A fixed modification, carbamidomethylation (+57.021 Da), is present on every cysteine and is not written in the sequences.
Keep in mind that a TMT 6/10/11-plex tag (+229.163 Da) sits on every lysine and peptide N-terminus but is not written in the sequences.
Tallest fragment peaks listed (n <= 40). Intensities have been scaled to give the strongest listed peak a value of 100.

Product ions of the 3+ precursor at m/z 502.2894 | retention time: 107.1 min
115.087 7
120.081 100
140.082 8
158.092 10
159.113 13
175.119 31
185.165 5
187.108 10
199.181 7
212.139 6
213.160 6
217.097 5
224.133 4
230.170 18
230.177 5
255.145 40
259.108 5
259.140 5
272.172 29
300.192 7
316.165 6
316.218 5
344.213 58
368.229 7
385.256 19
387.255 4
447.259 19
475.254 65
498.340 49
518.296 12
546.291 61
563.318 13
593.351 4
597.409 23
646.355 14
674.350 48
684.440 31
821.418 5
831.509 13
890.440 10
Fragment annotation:
175.119,y1 +R
272.172,y2 +P
385.256,y3 +L
498.340,y4 +L
597.409,y5 +V
684.440,y6 +S
831.509,y7 +F
344.213,b1 +N
475.254,b2 +M
546.291,b3 +A
674.350,b4 +Q
821.418,b5 +F
158.092,y1-NH3
255.145,y2-NH3
368.229,y3-NH3
890.440,b6-H2O
316.218,a1
447.259,a2
518.296,a3
646.355,a4
159.113,int(SV-CO)
185.165,int(VL-CO)
187.108,int(SV)
213.160,int(VL)
300.192,int(SVL)
120.081,imm(F)
230.170,whole tag
Match: NMAQFSVLLPR (99%)
Bonds covered: 10 of 10; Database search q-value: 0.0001; Order not fixed by the main ion series: none

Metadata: The analysed material came from Homo sapiens. Conditions of this sample: run type: fraction series; material: cells; fraction: 8. Enzyme: trypsin. Acquisition details: instrument Q Exactive HF, fragmentation HCD.